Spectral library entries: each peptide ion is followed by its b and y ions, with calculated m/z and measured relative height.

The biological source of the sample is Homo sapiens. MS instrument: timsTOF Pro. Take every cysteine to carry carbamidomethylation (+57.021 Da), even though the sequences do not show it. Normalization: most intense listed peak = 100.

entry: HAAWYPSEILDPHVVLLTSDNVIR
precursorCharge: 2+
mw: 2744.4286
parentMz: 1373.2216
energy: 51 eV
m_z: [804.421, 280.140, 1462.838, 1129.658, 726.336, 501.314, 1283.605, 629.283]
int: [100, 96, 87, 83, 66, 62, 58, 19]
label: ["y7", "b3", "y13", "y10", "b6", "y4", "b11", "b5"]

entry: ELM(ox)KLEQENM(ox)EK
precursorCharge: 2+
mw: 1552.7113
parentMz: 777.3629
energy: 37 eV
m_z: [537.234, 666.276, 276.155, 1036.462, 390.169, 760.391, 794.335, 1017.492, 423.191, 1131.535, 923.378, 1164.557, 518.264, 631.348]
int: [100, 97, 76, 67, 62, 50, 49, 45, 42, 35, 29, 29, 27, 14]
label: ["y4", "y5", "y2", "y8", "b3", "b6", "y6", "b8", "y3", "b9", "y7", "y9", "b4", "b5"]

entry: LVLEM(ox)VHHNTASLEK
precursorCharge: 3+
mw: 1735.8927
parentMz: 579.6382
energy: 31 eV
m_z: [731.380, 762.877, 706.335, 276.155, 518.762, 547.309, 326.244, 450.233, 812.412, 641.814, 389.239, 631.322, 545.279, 648.356, 1036.517, 762.399, 476.271, 1135.585, 899.458, 602.322, 455.286, 701.390]
int: [100, 85, 55, 52, 45, 39, 34, 34, 33, 31, 30, 30, 27, 23, 21, 19, 16, 12, 12, 11, 5, 5]
label: ["b13++", "y13++", "y12++", "y2", "y9++", "y5", "b3", "y8++", "y14++", "y11++", "y3", "b11++", "b9++", "y6", "y9", "y7", "y4", "y10", "y8", "b5", "b4", "b6"]

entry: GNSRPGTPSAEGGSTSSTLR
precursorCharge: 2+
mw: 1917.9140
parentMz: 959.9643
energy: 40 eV
m_z: [415.205, 865.437, 1111.513, 1054.491, 670.327]
int: [100, 80, 63, 49, 27]
label: ["b4", "y9", "b12", "b11", "b7"]

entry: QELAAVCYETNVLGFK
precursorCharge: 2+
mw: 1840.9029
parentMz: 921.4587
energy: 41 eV
m_z: [612.335, 258.108, 442.230, 371.193, 778.446, 1230.582, 351.203, 513.267, 935.429, 563.355, 1584.809, 1070.552, 1329.651, 464.287, 677.398, 907.488, 772.366, 1400.688]
int: [100, 93, 92, 83, 83, 79, 70, 68, 62, 61, 61, 52, 48, 36, 25, 14, 13, 12]
label: ["b6", "b2", "b4", "b3", "y7", "y10", "y3", "b5", "b8", "y5", "y14", "y9", "y11", "y4", "y6", "y8", "b7", "y12"]

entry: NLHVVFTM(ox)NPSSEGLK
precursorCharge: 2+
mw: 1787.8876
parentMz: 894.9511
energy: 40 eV
m_z: [464.262, 365.193, 563.330, 1079.504, 717.378, 1325.641, 1072.524, 317.218, 831.421, 1424.709, 710.398, 1226.572, 811.446, 958.482, 978.456, 533.293, 446.261, 1169.577]
int: [100, 74, 68, 31, 29, 27, 25, 23, 22, 21, 20, 16, 15, 13, 13, 10, 4, 4]
label: ["b4", "b3", "b5", "y10", "y7", "y12", "b9", "y3", "y8", "y13", "b6", "y11", "b7", "b8", "y9", "y5", "y4", "b10"]

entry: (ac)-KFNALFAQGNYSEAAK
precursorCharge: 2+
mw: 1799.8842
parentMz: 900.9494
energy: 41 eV
m_z: [782.368, 763.414, 967.448, 1298.638, 616.345, 668.325, 432.224, 962.509, 418.230, 839.389, 505.262, 1038.485, 834.451, 1483.718, 1369.675, 1185.553, 1296.637, 503.261, 318.181]
int: [100, 81, 80, 80, 69, 68, 64, 54, 51, 51, 49, 49, 47, 47, 42, 35, 33, 32, 25]
label: ["y7", "b6", "y9", "y12", "b5", "y6", "b3", "b8", "y4", "y8", "y5", "y10", "b7", "y14", "y13", "y11", "b11", "b4", "b2"]

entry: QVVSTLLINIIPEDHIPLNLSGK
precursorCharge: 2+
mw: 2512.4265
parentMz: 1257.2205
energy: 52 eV
m_z: [728.430, 291.166, 854.535, 1194.746, 968.578, 741.451, 1319.695, 518.293, 404.250, 978.573, 1291.798, 1432.779, 628.366, 1222.643, 515.282]
int: [100, 80, 72, 64, 59, 57, 46, 44, 43, 43, 33, 30, 27, 26, 14]
label: ["y7", "y3", "b8", "b11", "b9", "b7", "y12", "y5", "y4", "y9", "b12", "y13", "b6", "y11", "b5"]

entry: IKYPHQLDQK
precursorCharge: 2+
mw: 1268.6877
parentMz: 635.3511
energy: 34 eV
m_z: [275.171, 865.453, 242.186, 405.250, 768.400, 390.198, 503.282, 639.361, 1028.516, 1123.589, 995.531]
int: [100, 78, 68, 62, 48, 42, 36, 36, 29, 17, 14]
label: ["y2", "y7", "b2", "b3", "y6", "y3", "y4", "b5", "y8", "b9", "b8"]